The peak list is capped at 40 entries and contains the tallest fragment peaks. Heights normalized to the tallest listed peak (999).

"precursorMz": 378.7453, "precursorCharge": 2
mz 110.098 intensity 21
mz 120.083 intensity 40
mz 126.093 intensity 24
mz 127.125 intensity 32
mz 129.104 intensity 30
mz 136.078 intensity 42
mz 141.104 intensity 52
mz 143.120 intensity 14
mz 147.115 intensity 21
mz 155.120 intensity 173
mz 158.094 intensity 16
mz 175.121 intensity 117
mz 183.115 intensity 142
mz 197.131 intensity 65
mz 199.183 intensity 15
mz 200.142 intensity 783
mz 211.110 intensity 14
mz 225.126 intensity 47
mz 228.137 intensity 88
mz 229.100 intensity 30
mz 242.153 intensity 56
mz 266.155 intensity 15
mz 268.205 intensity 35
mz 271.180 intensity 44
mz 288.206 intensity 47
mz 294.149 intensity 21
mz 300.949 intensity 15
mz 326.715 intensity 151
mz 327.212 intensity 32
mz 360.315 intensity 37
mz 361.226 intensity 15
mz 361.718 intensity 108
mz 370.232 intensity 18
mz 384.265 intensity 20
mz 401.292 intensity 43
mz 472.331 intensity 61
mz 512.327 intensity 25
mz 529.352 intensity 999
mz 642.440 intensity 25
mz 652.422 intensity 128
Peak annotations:
175.121	y1 +R
288.206	y2 +L
401.292	y3 +L
472.331	y4 +A
529.352	y5 +G
642.440	y6 +I
228.137	b2 +NI
158.094	y1-NH3
271.180	y2-NH3
384.265	y3-NH3
512.327	y5-NH3
211.110	b2-NH3
200.142	a2
370.232	precursor-NH3 2+
242.153	int(IGA)
Top candidate: NIGALLR
Match probability: 99%
Other possibilities: none
Molecular formula: C33H61N11O9
Precursor error: +14.1 ppm
Cleavages seen: 6 of 6
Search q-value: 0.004
Termini: one end was not made by the enzyme
Order not shown by the fragments: none

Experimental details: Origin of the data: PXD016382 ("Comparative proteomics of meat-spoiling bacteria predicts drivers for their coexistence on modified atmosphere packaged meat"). Recorded for this sample: material: bacterial cells; medium: meat simulation medium; time: exponential growth phase. Proteins were subjected to digestion with trypsin. These are HCD spectra acquired on Q Exactive HF-X.